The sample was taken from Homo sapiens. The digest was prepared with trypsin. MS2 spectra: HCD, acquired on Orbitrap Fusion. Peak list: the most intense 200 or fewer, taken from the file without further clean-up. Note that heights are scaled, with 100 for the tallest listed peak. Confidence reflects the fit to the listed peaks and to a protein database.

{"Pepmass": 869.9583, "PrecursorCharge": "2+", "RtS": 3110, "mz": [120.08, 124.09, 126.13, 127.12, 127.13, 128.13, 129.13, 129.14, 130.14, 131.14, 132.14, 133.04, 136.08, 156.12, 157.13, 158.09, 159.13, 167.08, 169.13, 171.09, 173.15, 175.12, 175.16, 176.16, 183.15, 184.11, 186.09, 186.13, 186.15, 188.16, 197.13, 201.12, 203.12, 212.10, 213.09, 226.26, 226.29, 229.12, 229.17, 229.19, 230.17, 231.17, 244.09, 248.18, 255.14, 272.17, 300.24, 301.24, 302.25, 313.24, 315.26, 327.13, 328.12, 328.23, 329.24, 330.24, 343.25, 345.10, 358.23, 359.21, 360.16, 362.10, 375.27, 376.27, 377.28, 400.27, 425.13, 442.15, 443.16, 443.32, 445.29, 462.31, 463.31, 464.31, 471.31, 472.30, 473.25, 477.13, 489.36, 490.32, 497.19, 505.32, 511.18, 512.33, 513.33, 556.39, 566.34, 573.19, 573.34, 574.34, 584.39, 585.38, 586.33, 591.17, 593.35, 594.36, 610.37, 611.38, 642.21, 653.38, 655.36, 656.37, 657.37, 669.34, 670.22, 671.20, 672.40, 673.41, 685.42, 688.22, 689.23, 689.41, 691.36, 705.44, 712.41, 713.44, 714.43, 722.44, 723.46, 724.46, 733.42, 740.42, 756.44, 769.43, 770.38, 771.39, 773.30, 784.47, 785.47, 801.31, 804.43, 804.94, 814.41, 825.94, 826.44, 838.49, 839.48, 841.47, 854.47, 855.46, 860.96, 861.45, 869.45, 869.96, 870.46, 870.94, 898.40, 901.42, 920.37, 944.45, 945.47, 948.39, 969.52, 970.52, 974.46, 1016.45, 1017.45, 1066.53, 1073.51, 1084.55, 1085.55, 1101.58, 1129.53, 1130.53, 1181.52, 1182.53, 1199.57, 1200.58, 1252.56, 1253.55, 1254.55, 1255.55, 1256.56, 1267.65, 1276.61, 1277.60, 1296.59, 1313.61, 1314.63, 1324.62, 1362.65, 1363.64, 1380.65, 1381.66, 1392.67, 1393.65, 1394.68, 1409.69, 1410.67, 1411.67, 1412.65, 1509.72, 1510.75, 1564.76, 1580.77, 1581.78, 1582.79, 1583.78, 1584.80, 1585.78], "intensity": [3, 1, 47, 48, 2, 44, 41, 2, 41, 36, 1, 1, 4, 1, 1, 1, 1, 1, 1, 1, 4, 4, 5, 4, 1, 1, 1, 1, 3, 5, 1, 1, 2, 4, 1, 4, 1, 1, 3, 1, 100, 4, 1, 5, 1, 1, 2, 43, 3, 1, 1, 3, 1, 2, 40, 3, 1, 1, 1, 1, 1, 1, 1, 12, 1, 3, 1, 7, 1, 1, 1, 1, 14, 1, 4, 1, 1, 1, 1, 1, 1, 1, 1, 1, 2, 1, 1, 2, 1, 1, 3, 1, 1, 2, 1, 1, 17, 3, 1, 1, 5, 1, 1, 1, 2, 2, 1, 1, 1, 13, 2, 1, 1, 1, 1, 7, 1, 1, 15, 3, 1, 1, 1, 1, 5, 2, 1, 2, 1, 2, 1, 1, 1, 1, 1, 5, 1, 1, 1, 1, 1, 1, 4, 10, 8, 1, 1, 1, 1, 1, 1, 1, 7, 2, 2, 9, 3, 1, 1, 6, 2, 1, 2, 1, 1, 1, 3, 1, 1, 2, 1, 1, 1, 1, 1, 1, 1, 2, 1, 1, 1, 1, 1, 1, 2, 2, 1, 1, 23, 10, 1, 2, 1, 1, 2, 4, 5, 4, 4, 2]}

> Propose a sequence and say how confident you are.
[TMT6plex]-VPNDDMDIFSK[TMT6plex]
Estimated confidence: 99%
Could also be: nothing close

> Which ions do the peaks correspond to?
immonium F 120.08 | reporter ion 126.13 | reporter ion 127.12 | reporter ion 127.13 | reporter ion 128.13 | reporter ion 129.13 | reporter ion 129.14 | reporter ion 130.14 | reporter ion 131.14 | reporter ion M+1 132.14 | internal-PN-CO 184.11 | internal-DI-CO 201.12 | internal-PN 212.10 | internal-DI 229.12 | tag ion 230.17 | tag ion M+1 231.17 | a1 301.24 | a1 M+1 302.25 | internal-PND 327.13 | b1 329.24 | internal-NDD 345.10 | internal-MDI 360.16 | internal-DDM 362.10 | y1 376.27 | y1 M+1 377.28 | internal-PNDD 442.15 | internal-PNDD M+1 443.16 | y2-H2O 445.29 | y2 463.31 | y2 M+1 464.31 | internal-DDMD 477.13 | a3 512.33 | internal-PNDDM 573.19 | y3-NH3 593.35 | y3 610.37 | y3 M+1 611.38 | b4 655.36 | b4 M+1 656.37 | internal-PNDDMD 688.22 | internal-PNDDMD M+1 689.23 | y4-H2O 705.44 | y4 723.46 | y4 M+1 724.46 | b5 770.38 | b5 M+1 771.39 | y5 838.49 | y5 M+1 839.48 | precursor-H2O 2+ 860.96 | precursor 2+ 869.96 | precursor 2+ M+1 870.46 | y6 969.52 | y6 M+1 970.52 | b7 1016.45 | b7 M+1 1017.45 | y7 1084.55 | y7 M+1 1085.55 | b8 1129.53 | b8 M+1 1130.53 | y8 1199.57 | y8 M+1 1200.58 | b9 1276.61 | b9 M+1 1277.60 | y9-NH3 1296.59 | y9 1313.61 | b10 1363.64 | y10-H2O 1392.67 | y10-NH3 1393.65 | y10 1410.67 | y10 M+1 1411.67

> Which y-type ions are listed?
y1, y2, y3, y4, y5, y6, y7, y8, y9 and y10.

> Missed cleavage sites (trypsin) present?
No, none.